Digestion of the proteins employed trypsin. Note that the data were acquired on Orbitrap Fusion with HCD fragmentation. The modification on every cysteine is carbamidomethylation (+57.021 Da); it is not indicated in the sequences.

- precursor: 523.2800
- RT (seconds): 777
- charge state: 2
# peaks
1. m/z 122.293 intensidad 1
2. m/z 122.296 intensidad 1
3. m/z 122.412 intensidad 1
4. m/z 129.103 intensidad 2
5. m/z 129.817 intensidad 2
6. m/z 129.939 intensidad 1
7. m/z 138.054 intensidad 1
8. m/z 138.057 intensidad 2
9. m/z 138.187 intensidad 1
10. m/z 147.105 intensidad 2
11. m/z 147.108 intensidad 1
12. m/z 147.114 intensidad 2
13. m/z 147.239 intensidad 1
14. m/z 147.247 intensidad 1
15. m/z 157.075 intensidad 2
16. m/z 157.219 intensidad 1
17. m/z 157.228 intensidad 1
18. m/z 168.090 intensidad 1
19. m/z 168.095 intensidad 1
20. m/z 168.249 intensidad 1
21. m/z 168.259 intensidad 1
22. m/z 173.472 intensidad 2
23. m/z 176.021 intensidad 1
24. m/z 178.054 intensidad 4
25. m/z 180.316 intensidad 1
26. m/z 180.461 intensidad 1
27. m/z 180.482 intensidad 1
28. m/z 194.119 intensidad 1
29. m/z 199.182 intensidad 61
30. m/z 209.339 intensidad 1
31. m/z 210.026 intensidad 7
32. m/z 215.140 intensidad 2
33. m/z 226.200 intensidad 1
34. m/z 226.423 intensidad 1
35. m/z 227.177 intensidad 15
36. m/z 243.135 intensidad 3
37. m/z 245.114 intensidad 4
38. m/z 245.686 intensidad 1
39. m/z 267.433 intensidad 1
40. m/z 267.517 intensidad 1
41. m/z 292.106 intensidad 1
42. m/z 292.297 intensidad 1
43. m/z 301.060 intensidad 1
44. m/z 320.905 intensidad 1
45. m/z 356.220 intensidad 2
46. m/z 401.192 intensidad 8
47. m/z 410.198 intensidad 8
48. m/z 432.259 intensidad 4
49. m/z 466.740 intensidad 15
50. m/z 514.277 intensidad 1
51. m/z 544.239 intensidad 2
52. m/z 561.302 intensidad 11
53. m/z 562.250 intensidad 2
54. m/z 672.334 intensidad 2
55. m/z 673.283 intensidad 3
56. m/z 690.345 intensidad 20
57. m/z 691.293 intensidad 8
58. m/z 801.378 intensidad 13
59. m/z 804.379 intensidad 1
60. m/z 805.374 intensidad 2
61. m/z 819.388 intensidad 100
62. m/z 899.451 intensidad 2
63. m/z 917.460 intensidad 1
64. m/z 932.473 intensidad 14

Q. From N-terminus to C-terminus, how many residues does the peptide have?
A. The peptide is 8 residues long.

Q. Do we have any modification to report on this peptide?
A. Nope.

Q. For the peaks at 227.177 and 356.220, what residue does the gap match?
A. The gap amounts to 129.043; the matching residue is glutamate (E) at residue mass 129.043.

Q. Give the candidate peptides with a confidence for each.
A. LIEEEREK (99%)

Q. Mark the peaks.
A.
m/z 147.114: y1
m/z 432.259: y3
m/z 561.302: y4
m/z 690.345: y5
m/z 819.388: y6
m/z 410.198: y6++
m/z 932.473: y7
m/z 466.740: y7++
m/z 227.177: b2
m/z 356.220: b3
m/z 899.451: b7
m/z 129.103: y1-H2O
m/z 672.334: y5-H2O
m/z 801.378: y6-H2O
m/z 401.192: y6-H2O++
m/z 199.182: a2
m/z 514.277: p-H2O++
m/z 215.140: internal IE-CO
m/z 243.135: internal IE
m/z 544.239: internal EEER

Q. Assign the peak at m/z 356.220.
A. The peak at m/z 356.220 comes from b3, that is, the first 3 residues (LIE), charge 1+.

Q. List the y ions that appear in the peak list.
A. y1, y3, y4, y5, y6 and y7.